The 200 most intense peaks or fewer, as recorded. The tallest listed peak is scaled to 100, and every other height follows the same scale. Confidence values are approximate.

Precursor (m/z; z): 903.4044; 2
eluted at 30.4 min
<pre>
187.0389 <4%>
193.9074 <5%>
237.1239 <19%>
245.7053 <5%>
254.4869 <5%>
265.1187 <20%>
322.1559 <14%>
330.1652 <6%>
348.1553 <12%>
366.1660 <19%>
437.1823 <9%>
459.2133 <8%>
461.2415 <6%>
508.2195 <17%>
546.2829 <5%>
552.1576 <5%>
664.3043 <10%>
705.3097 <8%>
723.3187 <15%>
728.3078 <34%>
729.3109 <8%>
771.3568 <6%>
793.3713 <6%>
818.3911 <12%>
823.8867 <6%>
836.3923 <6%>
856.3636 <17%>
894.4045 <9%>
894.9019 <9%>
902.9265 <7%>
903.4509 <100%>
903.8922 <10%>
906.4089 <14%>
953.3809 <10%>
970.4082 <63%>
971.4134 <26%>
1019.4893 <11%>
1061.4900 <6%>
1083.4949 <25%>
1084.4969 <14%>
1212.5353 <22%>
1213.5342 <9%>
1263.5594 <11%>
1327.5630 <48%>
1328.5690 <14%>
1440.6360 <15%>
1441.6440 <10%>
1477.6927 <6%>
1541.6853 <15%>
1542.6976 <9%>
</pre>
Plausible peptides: {"TYTLDEINQGYADM[Oxidation]R": "near certain"}
Modified residues: oxidation on M14
Elemental formula: C76H116N20O29S
Theoretical neutral mass: 1804.7938 Da
Bonds covered: 11 of 14
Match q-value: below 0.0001
Protein's organism: Ferrimicrobium acidiphilum
Order taken from the database: T1-Y2, G10-Y11, M14-R15
Annotation:
| m/z | ion |
|---|---|
| 237.12 | a2 |
| 265.12 | b2 |
| 322.16 | y2 |
| 330.17 | internal TLD |
| 348.16 | b3-H2O |
| 366.17 | b3 |
| 437.18 | y3 |
| 461.24 | b4-H2O |
| 508.22 | y4 |
| 664.30 | y6-CH4SO |
| 705.31 | b6-H2O |
| 723.32 | b6 |
| 728.31 | y6 |
| 729.31 | y6 13C |
| 771.36 | y13++ |
| 818.39 | b7-H2O |
| 836.39 | b7 |
| 856.36 | y7 |
| 894.40 | parent-H2O++ |
| 894.90 | parent-H2O++ 13C |
| 906.41 | y8-CH4SO |
| 953.38 | y8-NH3 |
| 970.41 | y8 |
| 971.41 | y8 13C |
| 1019.49 | y9-CH4SO |
| 1061.49 | b9-NH3 |
| 1083.49 | y9 |
| 1084.50 | y9 13C |
| 1212.54 | y10 |
| 1213.53 | y10 13C |
| 1263.56 | y11-CH4SO |
| 1327.56 | y11 |
| 1328.57 | y11 13C |
| 1440.64 | y12 |
| 1441.64 | y12 13C |
| 1477.69 | y13-CH4SO |
| 1541.69 | y13 |
| 1542.70 | y13 13C |

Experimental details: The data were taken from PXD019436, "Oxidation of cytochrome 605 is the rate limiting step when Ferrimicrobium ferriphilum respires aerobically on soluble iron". Species sampled: Ferrimicrobium acidiphilum DSM 19497. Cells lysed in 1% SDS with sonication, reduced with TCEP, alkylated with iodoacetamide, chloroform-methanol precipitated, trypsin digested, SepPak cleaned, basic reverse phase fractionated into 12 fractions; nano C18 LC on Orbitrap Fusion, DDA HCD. Recorded for this sample: strain: DSM 19497; material: cells. Proteolysis: trypsin. Measured on Orbitrap Fusion (HCD).